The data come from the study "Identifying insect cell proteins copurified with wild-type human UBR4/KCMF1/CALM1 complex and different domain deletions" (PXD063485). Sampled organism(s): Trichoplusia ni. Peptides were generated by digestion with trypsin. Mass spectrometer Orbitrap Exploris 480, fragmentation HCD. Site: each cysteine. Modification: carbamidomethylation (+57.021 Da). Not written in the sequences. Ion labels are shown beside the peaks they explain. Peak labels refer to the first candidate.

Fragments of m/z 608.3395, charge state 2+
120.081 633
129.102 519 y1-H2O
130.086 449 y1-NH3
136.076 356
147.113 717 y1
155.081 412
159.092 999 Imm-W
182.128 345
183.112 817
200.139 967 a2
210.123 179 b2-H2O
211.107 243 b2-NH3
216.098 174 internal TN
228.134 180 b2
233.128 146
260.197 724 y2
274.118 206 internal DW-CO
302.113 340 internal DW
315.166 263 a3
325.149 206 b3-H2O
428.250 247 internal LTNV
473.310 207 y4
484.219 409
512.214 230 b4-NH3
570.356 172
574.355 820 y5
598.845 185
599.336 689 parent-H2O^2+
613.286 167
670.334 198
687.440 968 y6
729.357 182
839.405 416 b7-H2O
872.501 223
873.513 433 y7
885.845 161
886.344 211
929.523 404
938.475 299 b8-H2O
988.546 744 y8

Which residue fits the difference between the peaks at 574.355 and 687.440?
The step is 113.085; leucine or isoleucine (L/I) has residue mass 113.084 and matches it.

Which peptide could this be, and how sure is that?
QVDWLTNVLK
Reliability: 99%

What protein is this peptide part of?
Conserved oligomeric Golgi complex subunit 7 (LOC113492313, A0A7E5VBA7), residues 260 to 269.

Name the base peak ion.
The ion Imm-W accounts for m/z 159.092: the immonium ion of tryptophan.

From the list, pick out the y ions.
y1, y2, y4, y5, y6, y7 and y8.